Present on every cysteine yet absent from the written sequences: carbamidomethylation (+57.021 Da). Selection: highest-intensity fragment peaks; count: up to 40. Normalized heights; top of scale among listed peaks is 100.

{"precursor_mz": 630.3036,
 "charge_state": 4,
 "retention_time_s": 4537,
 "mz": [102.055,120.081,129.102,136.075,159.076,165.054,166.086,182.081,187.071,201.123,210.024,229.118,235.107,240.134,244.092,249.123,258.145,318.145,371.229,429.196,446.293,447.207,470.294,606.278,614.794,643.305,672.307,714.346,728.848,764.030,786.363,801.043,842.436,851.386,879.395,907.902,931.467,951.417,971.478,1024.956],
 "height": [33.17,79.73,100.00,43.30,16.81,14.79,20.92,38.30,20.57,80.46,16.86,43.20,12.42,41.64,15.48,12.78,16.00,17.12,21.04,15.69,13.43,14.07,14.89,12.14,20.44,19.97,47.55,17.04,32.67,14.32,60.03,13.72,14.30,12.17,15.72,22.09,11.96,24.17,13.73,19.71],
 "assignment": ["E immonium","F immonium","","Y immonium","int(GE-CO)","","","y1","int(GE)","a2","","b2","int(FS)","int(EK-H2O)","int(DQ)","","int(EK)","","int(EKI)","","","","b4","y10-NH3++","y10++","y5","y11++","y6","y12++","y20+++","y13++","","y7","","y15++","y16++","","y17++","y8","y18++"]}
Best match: VEKIFSGGEDLDQEEKAKFGEY (99%)
Calculated mass: 2517.1911 Da
Precursor mass error: -2.3 ppm
Share of listed intensity explained: 75%
From protein: Uncharacterized protein KIAA0513 (KIAA0513, O60268)
Measured neutral mass: 2517.185 Da

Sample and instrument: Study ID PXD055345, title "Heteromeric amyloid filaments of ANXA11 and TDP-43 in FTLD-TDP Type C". The sample was obtained from Homo sapiens. Recorded for this sample: material: prefrontal cortex, sarkosyl-insoluble filament extract; clinical group: FTLD-TDP type C; extract: sarkosyl-insoluble, chymotrypsin digest; fraction: 2. Digestion: chymotrypsin. Fragmentation: HCD; instrument: Q Exactive Plus.